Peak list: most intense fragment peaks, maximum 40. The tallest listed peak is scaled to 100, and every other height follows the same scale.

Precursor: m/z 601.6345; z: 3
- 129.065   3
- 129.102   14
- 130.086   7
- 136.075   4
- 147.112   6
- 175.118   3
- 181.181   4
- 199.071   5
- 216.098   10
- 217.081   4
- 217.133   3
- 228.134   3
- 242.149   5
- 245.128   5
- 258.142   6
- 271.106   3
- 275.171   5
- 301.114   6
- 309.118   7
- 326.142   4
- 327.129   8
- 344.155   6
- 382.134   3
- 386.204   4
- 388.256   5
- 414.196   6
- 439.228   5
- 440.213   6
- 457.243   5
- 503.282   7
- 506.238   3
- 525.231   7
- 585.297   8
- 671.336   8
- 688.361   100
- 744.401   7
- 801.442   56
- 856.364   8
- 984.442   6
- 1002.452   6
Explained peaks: {"147.112": "y1 +K", "275.171": "y2 +Q", "388.256": "y3 +L", "503.282": "y4 +D", "688.361": "y6 +GQ", "801.442": "y7 +I", "216.098": "b2 +QS", "344.155": "b3 +Q", "457.243": "b4 +I", "585.297": "b5 +Q", "1002.452": "b9", "129.102": "y1-H2O", "130.086": "y1-NH3", "258.142": "y2-NH3", "671.336": "y6-NH3", "199.071": "b2-NH3", "326.142": "b3-H2O", "327.129": "b3-NH3", "439.228": "b4-H2O", "440.213": "b4-NH3", "856.364": "b8-NH3", "984.442": "b9-H2O", "217.081": "internal SE", "242.149": "internal QI", "301.114": "internal GQD", "414.196": "internal IGQD"}
Ranking:
1) QSQIQSNSEIGQDLQK, probability 0.99
Mods: none
Formula: C73H123N23O30
Monoisotopic mass: 1801.8806 Da
Precursor mass error: +0.6 ppm
Cleavages seen: 10 of 15
Taxon: Paramecium tetraurelia

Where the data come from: The sample material stems from Paramecium tetraurelia. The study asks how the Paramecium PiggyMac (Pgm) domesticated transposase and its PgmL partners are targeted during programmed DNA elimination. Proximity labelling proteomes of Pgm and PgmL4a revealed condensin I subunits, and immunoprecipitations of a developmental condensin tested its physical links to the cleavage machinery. The digesting enzyme was trypsin. Run on timsTOF Pro 2.